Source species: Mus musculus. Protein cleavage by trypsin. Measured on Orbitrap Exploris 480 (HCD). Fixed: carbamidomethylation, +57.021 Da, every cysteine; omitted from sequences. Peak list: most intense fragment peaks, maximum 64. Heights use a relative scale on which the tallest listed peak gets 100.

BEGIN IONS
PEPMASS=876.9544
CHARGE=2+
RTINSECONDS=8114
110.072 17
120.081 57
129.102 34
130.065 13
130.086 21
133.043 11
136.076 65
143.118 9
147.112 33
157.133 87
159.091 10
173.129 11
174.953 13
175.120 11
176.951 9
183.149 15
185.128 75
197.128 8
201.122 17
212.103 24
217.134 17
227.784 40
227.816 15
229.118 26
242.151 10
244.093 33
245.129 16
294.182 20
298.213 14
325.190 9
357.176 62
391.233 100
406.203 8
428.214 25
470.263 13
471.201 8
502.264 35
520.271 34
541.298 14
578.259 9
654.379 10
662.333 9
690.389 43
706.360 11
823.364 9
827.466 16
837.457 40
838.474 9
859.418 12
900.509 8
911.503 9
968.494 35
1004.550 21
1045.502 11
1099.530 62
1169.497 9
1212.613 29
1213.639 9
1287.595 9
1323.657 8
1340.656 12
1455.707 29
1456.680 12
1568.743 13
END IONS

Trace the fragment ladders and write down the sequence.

Charge 2+ and m/z 876.9544 put the neutral mass of the precursor at 1751.894 Da.

y ladder, starting at 19.018 for water plus a proton, read from the C-terminus:
y1 147.112: +128.094 = K
y2 294.182: +147.070 = F
y3 391.233: +97.051 = P
y4 520.271: +129.038 = E
y6 690.389: +170.118 = possibly A + V, or G + L/I (order not shown)
y7 837.457: +147.068 = F
y8 968.494: +131.037 = M
y9 1099.530: +131.036 = M
y10 1212.613: +113.083 = L/I
y11 1340.656: +128.043 = Q
From: last y ion; to: whole peptide (MH+); difference: 412.25 = a gap, left open

Starting from a proton (1.007), the b series reads from the N-terminus:
b2 185.128: +184.121 = possibly A + L/I (order not shown)
b3 298.213: +113.085 = L/I
b5 541.298: +243.085 = possibly D + Q, or E + N, or G + W (order not shown)
b6 654.379: +113.081 = L/I

b 298.213 plus y 1340.656 differs from the neutral mass plus two protons by 115.04 = D

These singly charged ions give only part of the sequence: {184.121}LDQLMMF{170.118}EPFK. Each L may be isoleucine.

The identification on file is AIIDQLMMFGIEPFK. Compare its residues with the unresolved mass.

Gap 184.121 -> AI (184.121)
Gap 170.118 -> GI (170.106)
Peptide mass: 1751.899 Da (calculated).

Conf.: 0.99
Fragment annotation:
imm F 120.081
y1-H2O 129.102
y1-NH3 130.086
y1 147.112
a2 157.133
b2 185.128
int ID-CO 201.122
int PF-CO 217.134
int ID 229.118
int QL 242.151
int DQ 244.093
int PF 245.129
y2 294.182
b3 298.213
int IDQ 357.176
y3 391.233
int IIDQ 470.263
y4-H2O 502.264
y4 520.271
b5 541.298
b6 654.379
y11-NH3++ 662.333
y6 690.389
y7 837.457
y8 968.494
b9-H2O 1045.502
y9 1099.530
y10 1212.613
y11-NH3 1323.657
y11 1340.656
y12 1455.707